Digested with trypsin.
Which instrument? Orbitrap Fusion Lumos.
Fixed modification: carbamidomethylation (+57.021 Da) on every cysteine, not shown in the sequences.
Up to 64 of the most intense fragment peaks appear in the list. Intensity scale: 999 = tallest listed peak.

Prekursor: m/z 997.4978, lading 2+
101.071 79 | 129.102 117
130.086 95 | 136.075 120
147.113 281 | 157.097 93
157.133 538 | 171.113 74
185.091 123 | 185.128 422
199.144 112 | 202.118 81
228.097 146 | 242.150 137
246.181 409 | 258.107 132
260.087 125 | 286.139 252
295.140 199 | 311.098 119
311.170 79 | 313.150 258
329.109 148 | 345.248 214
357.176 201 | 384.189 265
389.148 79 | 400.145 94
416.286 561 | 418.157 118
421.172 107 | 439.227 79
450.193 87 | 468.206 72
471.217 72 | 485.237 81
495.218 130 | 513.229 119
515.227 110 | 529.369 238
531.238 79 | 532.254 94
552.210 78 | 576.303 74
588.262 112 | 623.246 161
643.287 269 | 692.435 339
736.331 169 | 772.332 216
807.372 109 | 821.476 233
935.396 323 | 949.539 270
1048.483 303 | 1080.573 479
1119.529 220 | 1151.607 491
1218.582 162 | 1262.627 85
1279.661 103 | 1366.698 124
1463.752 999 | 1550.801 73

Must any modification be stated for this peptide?
No modifications to list.

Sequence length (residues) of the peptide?
It has 19 residues.

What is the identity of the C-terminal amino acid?
K (lysine).

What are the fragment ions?
ion	m/z
y1 +K	147.113
y2 +V	246.181
y3 +V	345.248
y4 +A	416.286
y5 +I	529.369
y6 +Y	692.435
y7 +E	821.476
y8 +Q	949.539
y9 +M	1080.573
y10 +A	1151.607
y10²⁺	576.303
y11 +Q	1279.661
y12 +S	1366.698
y13 +P	1463.752
b2 +AL	185.128
b3 +G	242.150
b4 +D	357.176
b6 +SS	531.238
y1-H2O	129.102
y1-NH3	130.086
b6-H2O	513.229
a2	157.133
int(SP-CO)	157.097
int(LG)	171.113
int(SP)	185.091
int(VV)	199.144
int(QE)	258.107
int(GDS)	260.087
int(LGD)	286.139
int(PSQ-H2O)	295.140
int(PSQ)	313.150
int(PSQA)	384.189
int(MQE)	389.148
int(QEY)	421.172
int(PSQAM)	515.227
int(MQEY)	552.210
int(PSQAMQ)	643.287
Imm-Q	101.071
Imm-Y	136.075

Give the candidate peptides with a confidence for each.
ALGDSSPSQAMQEYIAVVK 0.99